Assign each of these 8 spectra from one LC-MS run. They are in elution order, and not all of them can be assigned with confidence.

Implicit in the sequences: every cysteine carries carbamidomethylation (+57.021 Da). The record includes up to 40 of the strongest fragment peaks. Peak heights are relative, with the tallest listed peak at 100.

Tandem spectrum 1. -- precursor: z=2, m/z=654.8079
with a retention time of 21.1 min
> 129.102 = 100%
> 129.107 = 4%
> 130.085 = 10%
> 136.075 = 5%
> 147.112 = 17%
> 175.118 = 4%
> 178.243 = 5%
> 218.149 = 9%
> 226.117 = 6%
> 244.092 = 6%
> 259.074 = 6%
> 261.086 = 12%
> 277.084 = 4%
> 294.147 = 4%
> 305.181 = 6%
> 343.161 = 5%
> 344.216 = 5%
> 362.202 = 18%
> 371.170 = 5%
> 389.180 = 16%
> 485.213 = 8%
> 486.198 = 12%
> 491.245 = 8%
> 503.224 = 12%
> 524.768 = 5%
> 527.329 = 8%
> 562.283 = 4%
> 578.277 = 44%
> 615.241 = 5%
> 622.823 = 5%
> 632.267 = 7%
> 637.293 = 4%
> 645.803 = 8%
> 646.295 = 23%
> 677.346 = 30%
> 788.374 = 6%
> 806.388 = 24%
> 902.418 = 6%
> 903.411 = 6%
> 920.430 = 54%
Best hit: YD[-18.0106]KNEVSEGSAK
Match probability: 0.85
Modified residues: dehydration on D2
Molecular formula: C55H85N15O22
Bond coverage: 10 of 11
Protein match: PorT family protein (CUC04_04365, A0A2G9IFZ3)
Labelled peaks:
129.102 → y1-H2O
130.085 → y1-NH3
136.075 → imm Y
147.112 → y1
218.149 → y2
226.117 → int D[-18.0106]K
244.092 → int NE
261.086 → b2
305.181 → y3
343.161 → int NEV
362.202 → y4
371.170 → b3-H2O
389.180 → b3
485.213 → b4-H2O
486.198 → b4-NH3
491.245 → y5
503.224 → b4
524.768 → y10++
578.277 → y6
615.241 → b5-NH3
632.267 → b5
645.803 → precursor-H2O++
646.295 → precursor-NH3++
677.346 → y7
788.374 → y8-H2O
806.388 → y8
902.418 → y9-H2O
903.411 → y9-NH3
920.430 → y9

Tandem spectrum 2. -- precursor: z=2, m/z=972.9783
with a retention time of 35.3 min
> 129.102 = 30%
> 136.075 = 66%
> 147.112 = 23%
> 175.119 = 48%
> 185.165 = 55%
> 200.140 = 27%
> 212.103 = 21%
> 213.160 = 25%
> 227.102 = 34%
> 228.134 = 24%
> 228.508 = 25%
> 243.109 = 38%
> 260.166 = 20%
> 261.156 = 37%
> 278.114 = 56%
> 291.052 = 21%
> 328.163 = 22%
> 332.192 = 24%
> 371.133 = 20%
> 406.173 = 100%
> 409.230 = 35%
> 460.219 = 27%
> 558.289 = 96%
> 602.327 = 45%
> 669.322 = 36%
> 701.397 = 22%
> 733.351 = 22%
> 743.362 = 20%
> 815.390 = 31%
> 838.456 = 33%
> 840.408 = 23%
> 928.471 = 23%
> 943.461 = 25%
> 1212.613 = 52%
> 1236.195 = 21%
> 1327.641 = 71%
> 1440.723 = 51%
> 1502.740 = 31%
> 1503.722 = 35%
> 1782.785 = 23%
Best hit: YNQVIDAW[+15.9949]THVNNNLK
Match probability: 0.70
Labelled peaks:
129.102 → y1-H2O
136.075 → imm Y
147.112 → y1
278.114 → b2
328.163 → int VNN
406.173 → b3
602.327 → y5
701.397 → y6
733.351 → b6
838.456 → y7
1212.613 → y10
1327.641 → y11
1440.723 → y12

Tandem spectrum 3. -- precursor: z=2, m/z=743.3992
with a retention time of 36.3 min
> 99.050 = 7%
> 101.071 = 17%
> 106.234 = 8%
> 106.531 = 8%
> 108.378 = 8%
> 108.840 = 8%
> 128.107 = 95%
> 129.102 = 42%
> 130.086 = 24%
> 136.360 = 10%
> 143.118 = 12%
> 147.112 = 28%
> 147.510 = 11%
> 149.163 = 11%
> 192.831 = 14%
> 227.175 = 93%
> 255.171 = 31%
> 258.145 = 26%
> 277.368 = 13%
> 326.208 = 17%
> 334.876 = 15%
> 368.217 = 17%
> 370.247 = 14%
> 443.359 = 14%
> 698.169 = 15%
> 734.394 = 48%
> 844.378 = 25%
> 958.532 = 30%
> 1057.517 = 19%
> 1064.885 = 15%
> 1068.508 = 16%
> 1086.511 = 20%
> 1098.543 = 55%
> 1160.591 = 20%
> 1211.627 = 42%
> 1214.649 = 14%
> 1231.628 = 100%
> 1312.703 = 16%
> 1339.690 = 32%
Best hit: [+42.0106]-IVASDLRGEDLQK
Match probability: 0.75
Labelled peaks:
101.071 → imm Q
128.107 → a1
129.102 → y1-H2O
130.086 → y1-NH3
147.112 → y1
227.175 → a2
255.171 → b2
258.145 → y2-NH3
326.208 → b3
370.247 → y3-H2O
734.394 → precursor-H2O++
958.532 → y8
1098.543 → b10
1160.591 → y10
1211.627 → b11
1231.628 → y11
1339.690 → b12

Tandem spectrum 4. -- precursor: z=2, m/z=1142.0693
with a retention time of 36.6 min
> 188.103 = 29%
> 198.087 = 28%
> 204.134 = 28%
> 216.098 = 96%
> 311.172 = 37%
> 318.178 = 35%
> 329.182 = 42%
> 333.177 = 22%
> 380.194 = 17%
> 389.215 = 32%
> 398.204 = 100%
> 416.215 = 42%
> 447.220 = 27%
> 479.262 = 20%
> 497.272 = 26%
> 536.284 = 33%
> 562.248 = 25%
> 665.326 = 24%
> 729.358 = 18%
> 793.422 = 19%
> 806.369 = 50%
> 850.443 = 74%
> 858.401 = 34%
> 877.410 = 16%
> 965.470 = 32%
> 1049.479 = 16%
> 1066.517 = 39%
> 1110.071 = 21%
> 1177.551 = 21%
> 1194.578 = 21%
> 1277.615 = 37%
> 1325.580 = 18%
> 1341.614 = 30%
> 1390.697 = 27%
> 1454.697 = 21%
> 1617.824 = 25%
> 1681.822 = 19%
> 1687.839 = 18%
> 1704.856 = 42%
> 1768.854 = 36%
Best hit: NTLSVSGGLLM[+15.9949]QTN[+0.9840]GKEFANGK
Match probability: 0.99
Modified residues: oxidation on M11 and deamidation on N14
Molecular formula: C96H159N27O35S
Bond coverage: 17 of 21
Labelled peaks:
188.103 → a2
198.087 → b2-H2O
204.134 → y2
216.098 → b2
311.172 → b3-H2O
318.178 → y3
329.182 → b3
389.215 → y4
398.204 → b4-H2O
416.215 → b4
497.272 → b5-H2O
536.284 → y5
665.326 → y6
793.422 → y7
850.443 → y8
965.470 → y9
1066.517 → y10
1110.071 → precursor-CH4SO++
1177.551 → y11-NH3
1194.578 → y11
1277.615 → y12-CH4SO
1341.614 → y12
1390.697 → y13-CH4SO
1454.697 → y13
1617.824 → y16-CH4SO
1681.822 → y16
1704.856 → y17-CH4SO
1768.854 → y17

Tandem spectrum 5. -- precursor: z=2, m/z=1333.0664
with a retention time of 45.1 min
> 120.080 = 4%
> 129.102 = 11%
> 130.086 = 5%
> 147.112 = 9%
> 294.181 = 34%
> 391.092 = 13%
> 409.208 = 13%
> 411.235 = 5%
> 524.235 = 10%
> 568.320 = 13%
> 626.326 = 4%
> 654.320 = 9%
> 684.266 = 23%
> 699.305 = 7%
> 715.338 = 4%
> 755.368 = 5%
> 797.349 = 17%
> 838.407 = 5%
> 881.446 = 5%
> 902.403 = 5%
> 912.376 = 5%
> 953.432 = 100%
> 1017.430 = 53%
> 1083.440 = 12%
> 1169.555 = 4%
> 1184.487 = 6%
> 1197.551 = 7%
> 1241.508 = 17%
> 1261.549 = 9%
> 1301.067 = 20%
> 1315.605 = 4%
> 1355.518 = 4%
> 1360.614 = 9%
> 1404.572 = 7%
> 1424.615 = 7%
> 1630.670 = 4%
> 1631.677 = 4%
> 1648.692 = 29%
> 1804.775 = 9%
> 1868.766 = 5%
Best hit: [+26.0157]-IDRNETM[+15.9949]DPFYGTGNDICDDFK
Match probability: 0.85
Modified residues: an acetaldehyde adduct on the N-terminus and oxidation on M7
Bond coverage: 16 of 21
Labelled peaks:
120.080 → imm F
129.102 → y1-H2O
130.086 → y1-NH3
147.112 → y1
294.181 → y2
391.092 → int CDD
409.208 → y3
411.235 → b3
524.235 → y4
626.326 → a5
654.320 → b5
684.266 → y5
755.368 → b6
797.349 → y6
838.407 → b7-CH4SO
902.403 → b7
912.376 → y7
953.432 → b8-CH4SO
1017.430 → b8
1083.440 → y9
1184.487 → y10
1197.551 → b10-CH4SO
1241.508 → y11
1261.549 → b10
1301.067 → precursor-CH4SO++
1360.614 → b11-CH4SO
1404.572 → y12
1424.615 → b11
1630.670 → y14-H2O
1631.677 → y14-NH3
1648.692 → y14
1804.775 → b16-CH4SO
1868.766 → b16

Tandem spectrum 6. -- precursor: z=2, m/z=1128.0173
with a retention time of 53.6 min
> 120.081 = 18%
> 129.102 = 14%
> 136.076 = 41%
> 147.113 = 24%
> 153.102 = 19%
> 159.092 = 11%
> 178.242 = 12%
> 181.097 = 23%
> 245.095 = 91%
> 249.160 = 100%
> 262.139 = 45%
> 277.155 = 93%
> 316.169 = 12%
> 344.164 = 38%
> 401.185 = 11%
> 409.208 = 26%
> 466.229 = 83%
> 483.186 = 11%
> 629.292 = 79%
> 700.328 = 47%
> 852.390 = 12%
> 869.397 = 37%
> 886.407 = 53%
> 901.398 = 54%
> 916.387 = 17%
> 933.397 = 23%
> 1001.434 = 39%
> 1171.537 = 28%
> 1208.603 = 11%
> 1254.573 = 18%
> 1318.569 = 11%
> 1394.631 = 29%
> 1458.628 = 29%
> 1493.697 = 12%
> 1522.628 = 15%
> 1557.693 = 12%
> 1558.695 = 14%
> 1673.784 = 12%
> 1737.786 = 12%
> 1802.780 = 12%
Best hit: IYLPM[+15.9949]VGMM[+31.9898]GIDWAYGFDK
Match probability: 0.40
Runners-up: IYLPM[+15.9949]VGM[+31.9898]MGIDWAYGFDK (0.40); IYLPMVGM[+31.9898]M[+15.9949]GIDWAYGFDK (0.05)
Labelled peaks for the first candidate:
120.081 → imm F
129.102 → y1-H2O
136.076 → imm Y
147.113 → y1
159.092 → imm W
245.095 → int PM[+15.9949]
249.160 → a2
262.139 → y2
277.155 → b2
344.164 → int PM[+15.9949]V
401.185 → int PM[+15.9949]VG
409.208 → y3
466.229 → y4
483.186 → int YGFD
629.292 → y5
700.328 → y6
886.407 → y7
901.398 → y16-CH4SO++
933.397 → y16++
1001.434 → y8
1171.537 → y10
1522.628 → y13

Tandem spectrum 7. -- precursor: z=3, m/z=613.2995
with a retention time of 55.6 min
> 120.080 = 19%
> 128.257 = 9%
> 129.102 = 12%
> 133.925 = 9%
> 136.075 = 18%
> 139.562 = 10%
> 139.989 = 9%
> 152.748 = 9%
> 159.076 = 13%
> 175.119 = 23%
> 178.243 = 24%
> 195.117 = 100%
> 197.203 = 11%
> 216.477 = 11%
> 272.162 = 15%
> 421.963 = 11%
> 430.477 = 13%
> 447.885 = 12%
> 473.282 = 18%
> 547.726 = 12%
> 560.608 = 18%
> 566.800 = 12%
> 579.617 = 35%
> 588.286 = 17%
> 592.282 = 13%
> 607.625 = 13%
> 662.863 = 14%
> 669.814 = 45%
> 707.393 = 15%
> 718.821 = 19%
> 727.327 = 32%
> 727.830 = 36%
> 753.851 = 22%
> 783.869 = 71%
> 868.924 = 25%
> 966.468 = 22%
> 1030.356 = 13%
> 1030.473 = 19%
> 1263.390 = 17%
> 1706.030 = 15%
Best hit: unassigned

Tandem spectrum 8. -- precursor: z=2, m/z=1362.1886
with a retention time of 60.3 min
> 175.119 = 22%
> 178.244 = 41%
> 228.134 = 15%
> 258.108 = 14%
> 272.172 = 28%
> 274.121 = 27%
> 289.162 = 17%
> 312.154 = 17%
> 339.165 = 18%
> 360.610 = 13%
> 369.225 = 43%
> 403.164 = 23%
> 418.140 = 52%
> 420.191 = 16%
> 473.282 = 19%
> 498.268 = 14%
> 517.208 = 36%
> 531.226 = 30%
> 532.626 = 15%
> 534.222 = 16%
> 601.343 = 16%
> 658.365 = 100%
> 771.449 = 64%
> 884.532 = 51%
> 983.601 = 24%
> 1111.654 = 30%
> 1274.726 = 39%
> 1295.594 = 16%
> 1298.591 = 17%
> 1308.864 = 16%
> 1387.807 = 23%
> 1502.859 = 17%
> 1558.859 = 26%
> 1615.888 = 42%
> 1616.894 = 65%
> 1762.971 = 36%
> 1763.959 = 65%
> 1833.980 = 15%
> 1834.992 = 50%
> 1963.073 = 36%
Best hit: ICEQVMQAFGGN[+0.9840]IYQVIIGGAALNR
Match probability: 0.40
Runners-up: ICEQVMQ[+0.9840]AFGGNIYQVIIGGAALNR (0.40)
Labelled peaks for the first candidate:
175.119 → y1
228.134 → int QV
258.108 → int EQ
274.121 → b2
289.162 → y2
403.164 → b3
418.140 → int CEQ
473.282 → y4
517.208 → int CEQV
531.226 → b4
601.343 → y6
658.365 → y7
771.449 → y8
884.532 → y9
983.601 → y10
1111.654 → y11
1274.726 → y12
1387.807 → y13
1502.859 → y14
1616.894 → y16
1763.959 → y17
1834.992 → y18
1963.073 → y19

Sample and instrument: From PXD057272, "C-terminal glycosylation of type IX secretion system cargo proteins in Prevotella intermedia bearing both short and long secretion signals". The sample was obtained from Prevotella intermedia ATCC 25611 = DSM 20706. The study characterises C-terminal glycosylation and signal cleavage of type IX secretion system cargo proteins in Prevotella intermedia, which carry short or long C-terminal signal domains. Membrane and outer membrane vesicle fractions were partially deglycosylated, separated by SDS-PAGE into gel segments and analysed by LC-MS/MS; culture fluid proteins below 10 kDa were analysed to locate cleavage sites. Recorded for this sample: strain: ATCC 25611; medium: brain-heart infusion and tryptic soy broth with hemin, vitamin K and cysteine; time: 24 h growth. Digested with trypsin. Acquired on Orbitrap Fusion Lumos.